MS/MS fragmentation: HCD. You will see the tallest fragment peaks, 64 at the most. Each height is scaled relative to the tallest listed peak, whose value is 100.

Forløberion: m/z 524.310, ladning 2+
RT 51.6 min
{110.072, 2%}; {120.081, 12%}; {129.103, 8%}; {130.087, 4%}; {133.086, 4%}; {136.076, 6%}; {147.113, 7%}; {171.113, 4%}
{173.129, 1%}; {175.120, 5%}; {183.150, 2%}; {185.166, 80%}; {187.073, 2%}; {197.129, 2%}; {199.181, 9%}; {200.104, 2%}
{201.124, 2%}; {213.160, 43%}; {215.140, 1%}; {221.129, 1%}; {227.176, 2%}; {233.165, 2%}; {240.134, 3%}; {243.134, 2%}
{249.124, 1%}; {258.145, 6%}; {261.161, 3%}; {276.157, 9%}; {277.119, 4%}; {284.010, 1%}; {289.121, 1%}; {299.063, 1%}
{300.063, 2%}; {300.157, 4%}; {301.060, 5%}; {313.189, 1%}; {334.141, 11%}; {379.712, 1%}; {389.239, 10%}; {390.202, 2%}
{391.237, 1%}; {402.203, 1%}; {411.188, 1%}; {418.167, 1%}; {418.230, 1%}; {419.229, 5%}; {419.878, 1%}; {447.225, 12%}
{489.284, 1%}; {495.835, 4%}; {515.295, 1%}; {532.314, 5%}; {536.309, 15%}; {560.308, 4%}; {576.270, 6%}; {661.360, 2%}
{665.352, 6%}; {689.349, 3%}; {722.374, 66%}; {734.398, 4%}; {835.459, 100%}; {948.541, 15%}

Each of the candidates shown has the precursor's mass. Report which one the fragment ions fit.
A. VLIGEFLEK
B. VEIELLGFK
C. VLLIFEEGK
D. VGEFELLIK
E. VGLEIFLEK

Chosen: A (VLIGEFLEK).

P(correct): 99%
Annotation: 147.113 y_1 | 276.157 y_2 | 389.239 y_3 | 536.309 y_4 | 665.352 y_5 | 722.374 y_6 | 835.459 y_7 | 418.230 y_7²⁺ | 948.541 y_8 | 213.160 b_2 | 129.103 y_1-H2O | 130.087 y_1-NH3 | 258.145 y_2-H2O | 185.166 a_2 | 171.113 internal IG | 187.073 internal GE | 199.181 internal LI-CO | 215.140 internal LE-CO | 227.176 internal LI | 233.165 internal FL-CO | 243.134 internal LE | 249.124 internal EF-CO | 261.161 internal FL | 277.119 internal EF | 300.157 internal IGE | 334.141 internal GEF | 390.202 internal EFL | 447.225 internal IGEF | 120.081 F immonium